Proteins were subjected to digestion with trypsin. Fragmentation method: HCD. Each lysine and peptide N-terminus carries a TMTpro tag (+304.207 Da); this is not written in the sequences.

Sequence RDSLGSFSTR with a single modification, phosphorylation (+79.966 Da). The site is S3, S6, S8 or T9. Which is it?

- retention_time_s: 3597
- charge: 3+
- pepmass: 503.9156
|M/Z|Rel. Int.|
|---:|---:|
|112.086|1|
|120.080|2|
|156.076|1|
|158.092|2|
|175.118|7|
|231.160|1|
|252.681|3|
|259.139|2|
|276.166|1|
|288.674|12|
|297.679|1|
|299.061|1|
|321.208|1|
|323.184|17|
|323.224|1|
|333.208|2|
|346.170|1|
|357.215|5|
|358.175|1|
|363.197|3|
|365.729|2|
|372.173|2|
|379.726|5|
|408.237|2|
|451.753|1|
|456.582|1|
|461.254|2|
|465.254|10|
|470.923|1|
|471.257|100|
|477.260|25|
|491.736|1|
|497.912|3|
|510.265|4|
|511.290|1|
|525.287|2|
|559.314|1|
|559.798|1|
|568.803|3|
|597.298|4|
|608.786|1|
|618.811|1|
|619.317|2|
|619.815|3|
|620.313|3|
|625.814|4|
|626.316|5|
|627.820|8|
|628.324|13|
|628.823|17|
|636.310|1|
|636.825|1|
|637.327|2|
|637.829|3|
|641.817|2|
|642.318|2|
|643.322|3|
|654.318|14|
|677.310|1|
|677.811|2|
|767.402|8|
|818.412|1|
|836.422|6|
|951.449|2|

RDS[+79.9663]LGSFSTR, modified at S3. For y5 at 597.298, y6 at 654.318 and y7 at 767.402, S3 gives a match and placement on S6 gives none. The ions y5 at 597.298, y6 at 654.318 and y7 at 767.402 fit S3 and not S8. S3 fits y5 at 597.298, y6 at 654.318 and y7 at 767.402; the alternative, T9, fails to.

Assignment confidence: 0.99
Fragment annotation:
m/z 112.086: R-NH3 immonium
m/z 120.080: F immonium
m/z 158.092: y1-NH3
m/z 175.118: y1
m/z 231.160: b1²⁺
m/z 259.139: y2-NH3
m/z 276.166: y2
m/z 288.674: b2²⁺
m/z 323.184: b3-H3PO4²⁺
m/z 346.170: y3-NH3
m/z 363.197: y3
m/z 372.173: b3²⁺
m/z 379.726: b4-H3PO4²⁺
m/z 408.237: b5-H3PO4²⁺
m/z 451.753: b6-H3PO4²⁺
m/z 471.257: precursor-H3PO4³⁺
m/z 491.736: b6-H2O²⁺
m/z 497.912: precursor-H2O³⁺
m/z 510.265: y4
m/z 525.287: b7-H3PO4²⁺
m/z 559.314: b2-NH3
m/z 568.803: b8-H3PO4²⁺
m/z 597.298: y5
m/z 608.786: b8-H2O²⁺
m/z 636.310: y6-H2O
m/z 654.318: y6
m/z 767.402: y7
m/z 836.422: y8-H3PO4
m/z 951.449: y9-H3PO4